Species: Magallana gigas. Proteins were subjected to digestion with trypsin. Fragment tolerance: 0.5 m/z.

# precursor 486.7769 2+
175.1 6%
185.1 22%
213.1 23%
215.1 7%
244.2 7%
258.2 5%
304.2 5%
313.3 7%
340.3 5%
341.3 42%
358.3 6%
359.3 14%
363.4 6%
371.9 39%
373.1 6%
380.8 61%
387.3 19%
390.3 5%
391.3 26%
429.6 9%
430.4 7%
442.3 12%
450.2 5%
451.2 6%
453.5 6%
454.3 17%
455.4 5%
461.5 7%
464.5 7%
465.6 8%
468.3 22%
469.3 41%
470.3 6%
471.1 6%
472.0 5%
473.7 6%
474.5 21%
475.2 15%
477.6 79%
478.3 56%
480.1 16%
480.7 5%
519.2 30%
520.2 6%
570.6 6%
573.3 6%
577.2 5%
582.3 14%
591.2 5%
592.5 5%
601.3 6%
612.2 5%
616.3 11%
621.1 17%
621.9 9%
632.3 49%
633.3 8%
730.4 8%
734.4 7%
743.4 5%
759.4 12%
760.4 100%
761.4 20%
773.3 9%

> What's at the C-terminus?
R, arginine.

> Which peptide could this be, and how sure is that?
LVQLQSER
Est. probability: 99%

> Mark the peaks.
y1 175.1 | a2 185.1 | b2 213.1 | y2 304.2 | a3 313.3 | b3 341.3 | y6(2+) 380.8 | y3 391.3 | b4 454.3 | b4+i 455.4 | p-H2O(2+) 477.6 | y4 519.2 | y4+i 520.2 | b5 582.3 | y5 632.3 | y5+i 633.3 | y6-NH3 743.4 | y6 760.4 | y6+i 761.4

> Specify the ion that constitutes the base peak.
The signal at m/z 760.4 corresponds to y6, namely the last 6 residues (QLQSER), charge 1+.

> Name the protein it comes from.
Intersectin-1 (A0A8W8J4F6), residues 536 to 543 (other genes whose proteins hold it: 2).